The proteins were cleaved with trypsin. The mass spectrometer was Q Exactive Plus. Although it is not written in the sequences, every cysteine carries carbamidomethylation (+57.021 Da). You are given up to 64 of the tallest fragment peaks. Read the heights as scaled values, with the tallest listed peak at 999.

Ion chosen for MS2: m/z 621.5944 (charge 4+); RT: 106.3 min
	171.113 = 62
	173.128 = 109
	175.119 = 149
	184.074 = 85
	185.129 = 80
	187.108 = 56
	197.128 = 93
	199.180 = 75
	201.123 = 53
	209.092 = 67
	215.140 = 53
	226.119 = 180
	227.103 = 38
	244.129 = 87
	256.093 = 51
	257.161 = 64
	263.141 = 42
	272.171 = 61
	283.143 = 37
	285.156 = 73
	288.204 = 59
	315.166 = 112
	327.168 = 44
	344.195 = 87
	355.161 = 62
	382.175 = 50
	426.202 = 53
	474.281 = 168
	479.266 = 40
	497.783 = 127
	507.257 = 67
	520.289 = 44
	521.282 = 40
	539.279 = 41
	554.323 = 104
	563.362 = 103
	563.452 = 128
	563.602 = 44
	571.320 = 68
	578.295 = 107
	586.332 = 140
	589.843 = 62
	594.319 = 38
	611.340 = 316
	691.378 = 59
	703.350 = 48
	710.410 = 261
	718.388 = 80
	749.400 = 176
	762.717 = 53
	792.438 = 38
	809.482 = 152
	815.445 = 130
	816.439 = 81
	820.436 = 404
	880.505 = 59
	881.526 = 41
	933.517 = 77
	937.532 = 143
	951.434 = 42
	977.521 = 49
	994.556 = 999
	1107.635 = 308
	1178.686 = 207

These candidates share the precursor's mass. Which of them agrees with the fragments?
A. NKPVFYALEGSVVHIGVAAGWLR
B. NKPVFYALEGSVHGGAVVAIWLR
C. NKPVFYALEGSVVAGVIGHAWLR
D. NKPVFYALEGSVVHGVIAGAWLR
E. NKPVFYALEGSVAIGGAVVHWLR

The answer is NKPVFYALEGSVAIGGAVVHWLR, option E.

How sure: confident
Ions assigned:
- 171.113: int VA
- 175.119: y1
- 185.129: int AL
- 187.108: int SV
- 197.128: int PV
- 226.119: b2-NH3
- 244.129: int GSV
- 285.156: b5-NH3++
- 288.204: y2
- 315.166: int GSVA
- 344.195: int PVF
- 382.175: int FYA
- 474.281: y3
- 497.783: y9++
- 507.257: int PVFY
- 554.323: y10++
- 578.295: int PVFYA
- 586.332: b5
- 589.843: y11++
- 594.319: y4-NH3
- 611.340: y4
- 691.378: int PVFYAL
- 710.410: y5
- 749.400: b6
- 792.438: y6-NH3
- 809.482: y6
- 820.436: b7
- 880.505: y7
- 933.517: b8
- 937.532: y8
- 977.521: y9-NH3
- 994.556: y9
- 1107.635: y10
- 1178.686: y11